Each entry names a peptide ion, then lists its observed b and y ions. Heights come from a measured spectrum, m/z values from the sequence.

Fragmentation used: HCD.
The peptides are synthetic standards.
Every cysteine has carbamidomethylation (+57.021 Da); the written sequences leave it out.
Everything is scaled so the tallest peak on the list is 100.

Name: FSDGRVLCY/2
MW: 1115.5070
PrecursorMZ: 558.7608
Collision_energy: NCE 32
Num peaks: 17
182.0812 24 y1+
235.1077 18 b2+
282.1323 1 b5++
331.6665 2 b6++
342.1118 40 y2+
350.1347 2 b3+
388.2085 2 b7++
455.1959 3 y3+
468.2238 1 b8++
563.2573 17 b5+
662.3256 17 b6+
710.3654 2 y5+
767.3868 47 y6+
775.4097 46 b7+
882.4138 91 y7+
935.4404 12 b8+
969.4459 100 y8+

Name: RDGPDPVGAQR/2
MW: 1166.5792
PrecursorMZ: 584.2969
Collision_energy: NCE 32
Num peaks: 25
175.1190 8 y1+
272.1353 10 b2+
303.1775 1 y2+
314.1823 1 y6++
319.6483 1 b6++
329.1568 1 b3+
369.1825 1 b7++
374.2146 1 y3+
397.6932 1 b8++
426.2096 1 b4+
431.2361 1 y4+
433.2118 1 b9++
497.2411 1 b10++
530.3045 1 y5+
541.2365 91 b5+
627.3573 100 y6+
638.2892 1 b6+
737.3577 3 b7+
742.3842 1 y7+
794.3792 2 b8+
839.4370 1 y8+
865.4163 3 b9+
896.4584 8 y9+
993.4749 4 b10+
1011.4854 3 y10+

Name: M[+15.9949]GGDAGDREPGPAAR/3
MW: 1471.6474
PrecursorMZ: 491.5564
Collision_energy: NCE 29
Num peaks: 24
175.1190 4 y1+
205.0641 14 b2+
207.6266 7 y4++
246.1561 1 y2+
262.0856 3 b3+
284.6637 10 y6++
317.1932 2 y3+
377.1125 6 b4+
414.2459 12 y4+
427.2356 20 y8++
448.1497 1 b5+
453.1745 2 b9++
471.2674 9 y5+
484.7491 11 y9++
513.2598 82 y10++
530.2116 1 b11++
548.7783 69 y11++
568.3202 20 y6+
606.2918 30 y12++
614.2566 1 b13++
634.8026 55 y13++
663.3133 100 y14++
697.3628 3 y7+
905.3418 1 b9+

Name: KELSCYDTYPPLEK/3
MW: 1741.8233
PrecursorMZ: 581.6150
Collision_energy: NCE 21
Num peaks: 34
147.1128 2 y1+
258.1448 1 b2+
276.1554 1 y2+
292.1761 21 y5++
309.6494 1 b5++
371.2289 6 b3+
373.7078 7 y6++
389.2395 1 y3+
391.1811 1 b6++
424.2316 3 y7++
448.6945 6 b7++
458.2609 3 b4+
481.7451 1 y8++
486.2922 5 y4+
499.2184 19 b8++
563.2768 1 y9++
580.7501 3 b9++
583.3450 100 y5+
618.2916 12 b5+
629.2764 1 b10++
643.2921 1 y10++
677.8029 1 b11++
686.8081 1 y11++
734.3448 1 b12++
743.3502 1 y12++
746.4083 14 y6+
781.3549 4 b6+
798.8661 1 b13++
847.4560 11 y7+
896.3818 8 b7+
962.4829 5 y8+
997.4295 19 b8+
1125.5463 1 y9+
1160.4928 6 b9+

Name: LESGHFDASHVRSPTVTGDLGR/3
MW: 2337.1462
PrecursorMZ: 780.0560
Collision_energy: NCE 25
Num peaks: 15
175.1190 12 y1+
243.1339 24 b2+
345.2245 84 y3+
524.2463 33 b5+
579.8149 14 y11++
668.8233 21 b12++
671.3148 30 b6+
712.3393 18 b13++
776.9131 61 y15++
786.3417 19 b7+
834.4266 80 y16++
907.9608 100 y17++
997.4717 72 b19++
1005.0010 15 y19++
1048.5171 45 y20++